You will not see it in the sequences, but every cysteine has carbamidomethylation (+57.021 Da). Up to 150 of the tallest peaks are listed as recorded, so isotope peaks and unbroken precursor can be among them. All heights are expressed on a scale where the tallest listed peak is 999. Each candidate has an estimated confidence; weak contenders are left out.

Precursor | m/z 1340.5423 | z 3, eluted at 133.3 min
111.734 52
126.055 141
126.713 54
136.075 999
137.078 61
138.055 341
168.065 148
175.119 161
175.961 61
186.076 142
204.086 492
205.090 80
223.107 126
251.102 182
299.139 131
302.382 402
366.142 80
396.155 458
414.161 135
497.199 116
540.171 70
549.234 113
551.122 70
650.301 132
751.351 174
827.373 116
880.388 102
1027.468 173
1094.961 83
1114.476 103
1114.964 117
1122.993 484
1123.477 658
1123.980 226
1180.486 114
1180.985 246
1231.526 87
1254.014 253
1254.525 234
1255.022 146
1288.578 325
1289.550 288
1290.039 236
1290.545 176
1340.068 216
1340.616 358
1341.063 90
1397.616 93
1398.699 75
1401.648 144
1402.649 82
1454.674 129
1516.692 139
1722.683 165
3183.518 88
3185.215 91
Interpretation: YSYYTCDCDLTAFDGPYCNHDIGGFFETGTWMR
Confidence in the match: confident
Modified residues: only the fixed ones; Formula: C178H239N43O57S4; Error: +1.1 ppm; Intensity explained: 65%; Bonds covered: 16 of 32; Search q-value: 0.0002; Precursor neutral mass: 4018.605 Da; Order not shown by the fragments: Y1-S2, Y4-T11, G15-N19, G24-F25, G29-M32
Annotated peaks: 136.075 = imm(Y) | 1123.477 = y19^2 13C | 1122.993 = y19^2 | 396.155 = b3-H2O | 1288.578 = y11 | 1289.550 = y22^2 | 1254.014 = y21^2 | 1180.985 = y20^2 13C | 1290.039 = y22^2 13C | 1254.525 = y21^2 13C | 1123.980 = y19^2 13C2 | 251.102 = b2 | 1290.545 = y22^2 13C2 | 751.351 = y6 | 1027.468 = y8 | 175.119 = y1 | 1255.022 = y21^2 13C2 | 1401.648 = y12 | 1516.692 = y13 | 414.161 = b3 | 650.301 = y5 | 223.107 = a2 | 1114.964 = y19-NH3^2 13C | 827.373 = y14^2 | 1180.486 = y20^2 | 1114.476 = y19-NH3^2 | 880.388 = y7 | 1231.526 = y10 | 1402.649 = y12 13C | 540.171 = internal YTCD | 551.122 = internal CDCD | 137.078 = imm(Y) 13C

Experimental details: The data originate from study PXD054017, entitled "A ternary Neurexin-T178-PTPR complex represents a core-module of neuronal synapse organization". Species listed for the study: Mus musculus and Rattus norvegicus. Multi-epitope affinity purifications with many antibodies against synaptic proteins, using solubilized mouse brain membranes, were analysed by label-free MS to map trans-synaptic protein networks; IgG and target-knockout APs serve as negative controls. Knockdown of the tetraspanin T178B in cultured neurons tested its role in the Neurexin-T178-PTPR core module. Conditions of this sample: material: brain membrane fraction; treatment: none (input membranes); method: Q Exactive HF-X, HCD top25. The protease used was trypsin. Fragmentation | HCD.